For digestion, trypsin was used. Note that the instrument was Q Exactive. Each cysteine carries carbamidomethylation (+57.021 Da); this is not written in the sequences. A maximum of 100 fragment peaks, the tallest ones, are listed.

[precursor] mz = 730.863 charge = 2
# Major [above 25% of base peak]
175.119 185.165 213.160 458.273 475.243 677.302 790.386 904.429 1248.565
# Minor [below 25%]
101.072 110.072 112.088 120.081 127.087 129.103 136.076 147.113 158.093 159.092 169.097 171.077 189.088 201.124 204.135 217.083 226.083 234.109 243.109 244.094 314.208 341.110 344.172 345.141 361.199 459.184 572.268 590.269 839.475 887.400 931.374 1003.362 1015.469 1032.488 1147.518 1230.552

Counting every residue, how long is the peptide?
The peptide has 12 residues.

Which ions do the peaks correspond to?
{"175.119": "y1", "361.199": "y2", "475.243": "y3", "590.269": "y4", "677.302": "y5", "790.386": "y6", "904.429": "y7", "1032.488": "y8", "1147.518": "y9", "1248.565": "y10", "213.160": "b2", "314.208": "b3", "158.093": "y1-NH3", "344.172": "y2-NH3", "887.400": "y7-NH3", "1015.469": "y8-NH3", "1230.552": "y10-H2O", "185.165": "a2", "189.088": "int(TD-CO)", "201.124": "int(VT)", "217.083": "int(TD)", "243.109": "int(QN)", "244.094": "int(DQ)", "345.141": "int(TDQ)", "459.184": "int(TDQN)", "101.072": "immonium Q", "112.088": "immonium R-NH3", "159.092": "immonium W"}

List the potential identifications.
LVTDQNISDNWR
Chance of being right: 99%